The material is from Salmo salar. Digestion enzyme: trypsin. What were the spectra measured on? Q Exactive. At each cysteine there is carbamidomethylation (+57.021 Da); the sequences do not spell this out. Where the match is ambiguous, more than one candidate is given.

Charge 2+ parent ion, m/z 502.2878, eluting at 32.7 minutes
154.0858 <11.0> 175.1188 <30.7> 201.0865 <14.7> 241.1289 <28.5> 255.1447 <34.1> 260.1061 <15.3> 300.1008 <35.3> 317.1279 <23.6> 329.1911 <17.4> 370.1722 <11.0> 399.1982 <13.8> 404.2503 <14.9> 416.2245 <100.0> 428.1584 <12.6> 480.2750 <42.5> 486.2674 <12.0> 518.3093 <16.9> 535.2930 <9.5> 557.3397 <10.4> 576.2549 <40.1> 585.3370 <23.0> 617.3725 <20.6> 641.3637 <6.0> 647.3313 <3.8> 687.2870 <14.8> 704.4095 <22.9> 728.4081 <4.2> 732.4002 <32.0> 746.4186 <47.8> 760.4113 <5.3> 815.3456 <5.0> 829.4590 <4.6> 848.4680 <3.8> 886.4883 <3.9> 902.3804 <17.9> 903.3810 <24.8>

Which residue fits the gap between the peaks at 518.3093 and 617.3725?
The residue matching the gap of 99.0632 is valine (V), residue mass 99.0684.

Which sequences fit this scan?
TREVVFPR
Confidence in the match: 0.99
Also possible: none

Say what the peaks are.
746.4186: y6, 255.1447: y2-NH3, 732.4002: b6, 175.1188: y1, 241.1289: b2-NH3, 585.3370: b5, 704.4095: a6, 617.3725: y5, 518.3093: y4, 486.2674: b4, 370.1722: b3-NH3, 557.3397: a5, 829.4590: b7, 728.4081: y6-H2O

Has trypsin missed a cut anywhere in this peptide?
The chain stayed uncut after R2, which makes 1.